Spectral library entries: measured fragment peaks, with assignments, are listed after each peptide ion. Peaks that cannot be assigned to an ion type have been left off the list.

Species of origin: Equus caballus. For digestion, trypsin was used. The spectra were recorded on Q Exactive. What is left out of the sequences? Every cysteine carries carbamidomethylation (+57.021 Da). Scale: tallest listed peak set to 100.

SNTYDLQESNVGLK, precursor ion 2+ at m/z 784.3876
	101.071 ... 12 (immonium Q)
	129.102 ... 45 (y1-H2O+)
	136.076 ... 48 (immonium Y)
	147.113 ... 38 (y1+)
	202.082 ... 100 (b2+)
	285.120 ... 44 (b3-H2O+)
	303.130 ... 47 (b3+)
	317.219 ... 37 (y3+)
	380.145 ... 19 (int(TYD))
	617.361 ... 28 (y6+)
	746.402 ... 30 (y7+)
	857.439 ... 21 (y8-NH3+)
	874.462 ... 21 (y8+)
	987.543 ... 31 (y9+)
	1102.574 ... 35 (y10+)
Est. probability: 0.99

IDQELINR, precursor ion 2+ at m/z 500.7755
	101.071 ... 46 (immonium Q)
	112.087 ... 10 (immonium R-NH3)
	175.119 ... 100 (y1+)
	200.139 ... 12 (int(IN-CO))
	201.123 ... 36 (a2+)
	228.134 ... 10 (int(IN))
	229.118 ... 24 (b2+)
	243.134 ... 10 (int(EL))
	244.093 ... 26 (int(DQ))
	258.108 ... 12 (int(QE))
	272.135 ... 30 (y2-NH3+)
	289.162 ... 42 (y2+)
	373.135 ... 22 (int(DQE))
	377.713 ... 28 (y6-H2O++)
	402.246 ... 51 (y3+)
	486.219 ... 11 (b4+)
	515.330 ... 59 (y4+)
	644.373 ... 59 (y5+)
	755.404 ... 32 (y6-NH3+)
	772.430 ... 47 (y6+)
	870.429 ... 10 (y7-NH3+)
	887.458 ... 74 (y7+)
Est. probability: 0.99